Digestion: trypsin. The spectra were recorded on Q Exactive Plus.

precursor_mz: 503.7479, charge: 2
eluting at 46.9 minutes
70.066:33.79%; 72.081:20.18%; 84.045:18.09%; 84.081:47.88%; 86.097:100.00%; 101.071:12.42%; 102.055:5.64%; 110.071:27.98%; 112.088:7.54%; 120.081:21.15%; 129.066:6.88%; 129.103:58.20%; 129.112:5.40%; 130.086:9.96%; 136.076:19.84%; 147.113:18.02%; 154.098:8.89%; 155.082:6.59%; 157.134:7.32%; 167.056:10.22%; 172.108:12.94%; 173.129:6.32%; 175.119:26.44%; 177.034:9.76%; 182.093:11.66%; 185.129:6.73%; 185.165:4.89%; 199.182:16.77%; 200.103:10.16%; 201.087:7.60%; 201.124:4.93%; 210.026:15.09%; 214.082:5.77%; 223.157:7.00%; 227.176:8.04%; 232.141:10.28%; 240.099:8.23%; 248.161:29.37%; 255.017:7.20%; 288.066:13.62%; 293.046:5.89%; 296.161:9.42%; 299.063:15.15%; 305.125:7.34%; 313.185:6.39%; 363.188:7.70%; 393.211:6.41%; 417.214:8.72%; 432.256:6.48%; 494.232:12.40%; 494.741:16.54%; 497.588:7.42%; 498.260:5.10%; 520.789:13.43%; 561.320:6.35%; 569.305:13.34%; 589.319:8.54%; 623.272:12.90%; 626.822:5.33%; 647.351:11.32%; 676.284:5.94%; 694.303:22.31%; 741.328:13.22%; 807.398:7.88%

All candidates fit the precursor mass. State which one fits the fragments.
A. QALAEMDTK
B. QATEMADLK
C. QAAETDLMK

A
Matched b and y fragment ions: 9 for A, 3 for B and 3 for C.

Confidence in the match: high
Peaks accounted for:
147.113 → y1
248.161 → y2
363.188 → y3
494.232 → y4
623.272 → y5
694.303 → y6
807.398 → y7
200.103 → b2
313.185 → b3
129.103 → y1-H2O
130.086 → y1-NH3
182.093 → b2-H2O
296.161 → b3-NH3
741.328 → b7-H2O
101.071 → a1
172.108 → a2
494.741 → precursor-H2O(2+)
84.045 → immonium E-H2O
84.081 → immonium K-NH3
86.097 → immonium L/I
102.055 → immonium E